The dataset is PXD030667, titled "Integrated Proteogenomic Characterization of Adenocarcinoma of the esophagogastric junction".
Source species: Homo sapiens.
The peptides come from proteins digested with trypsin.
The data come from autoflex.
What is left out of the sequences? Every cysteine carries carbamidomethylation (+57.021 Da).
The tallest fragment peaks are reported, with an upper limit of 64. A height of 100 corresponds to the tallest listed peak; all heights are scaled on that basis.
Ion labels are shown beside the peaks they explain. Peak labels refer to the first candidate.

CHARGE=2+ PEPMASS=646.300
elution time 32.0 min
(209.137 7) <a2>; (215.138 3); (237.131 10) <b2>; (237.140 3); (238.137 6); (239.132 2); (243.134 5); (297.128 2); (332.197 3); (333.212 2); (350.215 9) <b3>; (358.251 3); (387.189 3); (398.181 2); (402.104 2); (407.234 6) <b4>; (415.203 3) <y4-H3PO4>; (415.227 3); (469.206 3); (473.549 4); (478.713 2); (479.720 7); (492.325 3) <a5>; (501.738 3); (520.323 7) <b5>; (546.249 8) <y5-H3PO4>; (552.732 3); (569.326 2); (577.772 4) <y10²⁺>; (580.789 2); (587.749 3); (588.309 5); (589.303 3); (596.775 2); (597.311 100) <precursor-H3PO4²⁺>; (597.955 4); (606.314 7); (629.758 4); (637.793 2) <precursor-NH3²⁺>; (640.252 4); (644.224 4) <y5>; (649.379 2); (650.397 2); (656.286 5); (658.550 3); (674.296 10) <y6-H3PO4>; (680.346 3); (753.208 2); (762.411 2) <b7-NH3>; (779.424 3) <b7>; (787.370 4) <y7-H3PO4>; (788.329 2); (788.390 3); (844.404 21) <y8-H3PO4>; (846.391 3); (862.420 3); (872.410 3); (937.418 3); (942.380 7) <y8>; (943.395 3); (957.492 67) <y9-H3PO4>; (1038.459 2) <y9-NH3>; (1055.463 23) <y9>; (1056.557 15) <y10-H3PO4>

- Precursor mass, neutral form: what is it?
  1290.585 Da, where the mass equals 2 times (m/z − 1.00728).

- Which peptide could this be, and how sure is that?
  HVIGLQMGS[+79.9663]NR
Match confidence: confident, 99%

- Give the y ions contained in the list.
  y5, y8, y9 and y10.

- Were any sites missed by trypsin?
  None.

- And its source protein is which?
  Transgelin (TAGLN, Q01995), residues 173 to 183.

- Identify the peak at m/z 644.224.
  The signal at m/z 644.224 is annotated y5: the last 5 residues (MGSNR), charge 1+.